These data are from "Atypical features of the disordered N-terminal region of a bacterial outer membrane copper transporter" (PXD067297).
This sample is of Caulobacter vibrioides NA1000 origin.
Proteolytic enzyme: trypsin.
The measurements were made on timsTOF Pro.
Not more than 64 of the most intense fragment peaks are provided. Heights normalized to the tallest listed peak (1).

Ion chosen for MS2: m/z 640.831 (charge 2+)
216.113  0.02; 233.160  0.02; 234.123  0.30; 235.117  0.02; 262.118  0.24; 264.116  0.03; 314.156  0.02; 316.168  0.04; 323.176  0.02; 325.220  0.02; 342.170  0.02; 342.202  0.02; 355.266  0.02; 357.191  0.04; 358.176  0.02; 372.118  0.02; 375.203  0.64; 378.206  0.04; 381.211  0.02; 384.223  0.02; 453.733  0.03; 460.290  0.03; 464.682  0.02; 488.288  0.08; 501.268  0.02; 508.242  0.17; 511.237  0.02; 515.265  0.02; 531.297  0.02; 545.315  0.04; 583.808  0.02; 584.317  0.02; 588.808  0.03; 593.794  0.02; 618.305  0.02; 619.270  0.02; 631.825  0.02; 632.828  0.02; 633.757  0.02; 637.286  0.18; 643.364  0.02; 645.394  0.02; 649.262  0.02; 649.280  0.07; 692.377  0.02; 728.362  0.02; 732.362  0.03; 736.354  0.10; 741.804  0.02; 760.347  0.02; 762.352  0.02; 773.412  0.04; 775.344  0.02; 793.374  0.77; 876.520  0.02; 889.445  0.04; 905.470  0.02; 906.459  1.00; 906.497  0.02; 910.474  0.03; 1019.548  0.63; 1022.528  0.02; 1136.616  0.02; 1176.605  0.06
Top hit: NFIIGVEMTEK
P(correct): 99%
Alternative assignments: nothing close
Formula: C57H93N13O18S
Cleavages seen: 7 of 10
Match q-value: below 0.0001
Protein: Protein GrpE (grpE, B8GXP4)
Taxon: Caulobacter vibrioides
Assigned peaks: y4 508.242, y5 637.286, y6 736.354, y7 793.374, y8 906.459, y8++ 453.733, y9 1019.548, y10++ 583.808, b2 262.118, b3 375.203, b4 488.288, b7 773.412, y5-H2O 619.270, y9-H2O++ 501.268, b3-H2O 357.191, b3-NH3 358.176, a2 234.123, a4 460.290, precursor-H2O++ 631.825